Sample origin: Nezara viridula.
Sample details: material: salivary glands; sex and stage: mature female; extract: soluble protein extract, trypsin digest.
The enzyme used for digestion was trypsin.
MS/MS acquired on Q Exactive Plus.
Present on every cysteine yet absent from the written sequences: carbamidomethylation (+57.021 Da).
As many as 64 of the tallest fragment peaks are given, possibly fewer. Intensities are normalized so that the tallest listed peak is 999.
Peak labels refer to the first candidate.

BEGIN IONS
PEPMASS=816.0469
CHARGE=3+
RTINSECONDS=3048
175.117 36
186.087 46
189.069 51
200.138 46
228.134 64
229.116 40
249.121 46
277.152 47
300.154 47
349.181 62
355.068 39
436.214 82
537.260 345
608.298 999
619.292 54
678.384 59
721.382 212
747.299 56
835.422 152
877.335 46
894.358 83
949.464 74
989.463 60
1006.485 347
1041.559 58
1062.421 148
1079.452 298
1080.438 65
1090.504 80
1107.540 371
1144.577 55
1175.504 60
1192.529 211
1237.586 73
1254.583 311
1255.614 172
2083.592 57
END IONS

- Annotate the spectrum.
  175.12 -> y1; 349.18 -> y3; 436.21 -> y4; 537.26 -> y5; 608.30 -> y6; 721.38 -> y7; 835.42 -> y8; 949.46 -> y9; 1006.49 -> y10; 1107.54 -> y11; 1254.58 -> y12; 189.07 -> b2; 747.30 -> b7; 894.36 -> b8; 1079.45 -> b10; 1192.53 -> b11; 989.46 -> y10-NH3; 1090.50 -> y11-NH3; 1237.59 -> y12-NH3; 619.29 -> y12-NH3++; 877.34 -> b8-NH3; 1062.42 -> b10-NH3; 1175.50 -> b11-NH3; 186.09 -> int AN; 200.14 -> int NI-CO; 228.13 -> int NI; 229.12 -> int LD; 249.12 -> int FT

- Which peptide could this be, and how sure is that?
  MGLDTDNFANIFTGNNIATSSSR, almost certain, 99%

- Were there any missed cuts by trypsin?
  No, none.

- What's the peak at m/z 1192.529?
  m/z 1192.529 is identified as b11, representing the first 11 residues (MGLDTDNFANI), charge 1+.